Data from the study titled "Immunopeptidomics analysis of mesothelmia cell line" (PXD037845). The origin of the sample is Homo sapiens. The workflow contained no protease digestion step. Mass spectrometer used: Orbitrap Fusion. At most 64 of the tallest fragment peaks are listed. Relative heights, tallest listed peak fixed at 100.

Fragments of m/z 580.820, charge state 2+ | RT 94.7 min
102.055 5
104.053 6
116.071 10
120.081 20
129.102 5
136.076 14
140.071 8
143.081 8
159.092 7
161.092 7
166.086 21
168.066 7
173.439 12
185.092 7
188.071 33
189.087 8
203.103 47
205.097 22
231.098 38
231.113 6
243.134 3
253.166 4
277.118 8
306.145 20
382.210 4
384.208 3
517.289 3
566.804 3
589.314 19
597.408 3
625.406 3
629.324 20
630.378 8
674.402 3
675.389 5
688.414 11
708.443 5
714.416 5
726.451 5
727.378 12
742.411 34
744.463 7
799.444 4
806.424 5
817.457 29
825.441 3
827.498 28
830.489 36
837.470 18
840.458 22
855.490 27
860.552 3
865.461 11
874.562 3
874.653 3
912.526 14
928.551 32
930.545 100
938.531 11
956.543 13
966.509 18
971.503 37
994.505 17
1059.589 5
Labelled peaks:
- 205.097: y1
- 306.145: y2
- 688.414: y5
- 817.457: y6
- 930.545: y7
- 1059.589: y8
- 231.098: b2
- 629.324: b5
- 742.411: b6
- 855.490: b7
- 956.543: b8
- 799.444: y6-H2O
- 912.526: y7-H2O
- 938.531: b8-H2O
- 203.103: a2
- 714.416: a6
- 827.498: a7
- 928.551: a8
- 243.134: internal EI
- 102.055: immonium E
- 159.092: immonium W
Possible sequences: {"TEIERLITW": "99%"}
Modified residues: none
Molecular formula: C53H85N13O16
Calculated mass: 1159.6237 Da
Matched intensity: 52%
Source protein: Phosphatidylinositol 4-kinase alpha (PI4KA, P42356)
Residues: 1498-1506
Species: Homo sapiens
Measured neutral mass: 1159.625 Da
Another precursor seems to contribute: STMLRLYEF (2+, m/z 580.30): y1 166.086, b2 189.087, b5 589.314, y5 727.378, y6 840.458, b7 865.461, y7 971.503, b8 994.505